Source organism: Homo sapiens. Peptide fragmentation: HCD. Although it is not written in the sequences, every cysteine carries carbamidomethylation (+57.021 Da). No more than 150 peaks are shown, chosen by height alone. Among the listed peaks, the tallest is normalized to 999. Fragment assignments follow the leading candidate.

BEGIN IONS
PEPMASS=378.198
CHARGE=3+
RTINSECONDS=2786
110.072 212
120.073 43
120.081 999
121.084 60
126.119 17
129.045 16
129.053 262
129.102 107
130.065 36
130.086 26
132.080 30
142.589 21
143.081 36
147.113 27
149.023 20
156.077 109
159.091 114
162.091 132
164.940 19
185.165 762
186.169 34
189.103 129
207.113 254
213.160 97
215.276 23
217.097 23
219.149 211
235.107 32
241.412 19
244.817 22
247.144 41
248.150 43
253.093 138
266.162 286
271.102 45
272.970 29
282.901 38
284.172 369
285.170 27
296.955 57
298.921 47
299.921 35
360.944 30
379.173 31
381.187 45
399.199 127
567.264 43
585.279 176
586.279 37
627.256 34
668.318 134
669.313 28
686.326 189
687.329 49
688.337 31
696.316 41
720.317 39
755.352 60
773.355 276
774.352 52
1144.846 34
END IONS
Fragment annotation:
  147.113 y1 +K
  284.172 y2 +H
  142.589 y2^2+
  399.199 y3 +D
  585.279 y4 +W
  686.326 y5 +T
  773.355 y6 +S
  213.160 b2 +LV
  129.102 y1-H2O
  130.086 y1-NH3
  266.162 y2-H2O
  381.187 y3-H2O
  567.264 y4-H2O
  668.318 y5-H2O
  755.352 y6-H2O
  185.165 a2
  207.113 internal-FS-CO
  217.097 internal-FS-H2O
  219.149 internal-VF-CO
  235.107 internal-FS
  247.144 internal-VF
  253.093 internal-DH
  110.072 Imm-H
  120.081 Imm-F
  159.091 Imm-W
  121.084 Imm-F M+1
  186.169 a2 M+1
  586.279 y4 M+1
  687.329 y5 M+1
  688.337 y5 M+2
  774.352 y6 M+1
Call: LVFSTWDHK
Certainty: near certain, 99%
Alternatives: none found
PTMs: none
Formula: C54H77N13O14
Intensity explained: 77%
Bonds covered: 7 of 8
Protein's organism: Homo sapiens
Neutral mass: 1131.572 Da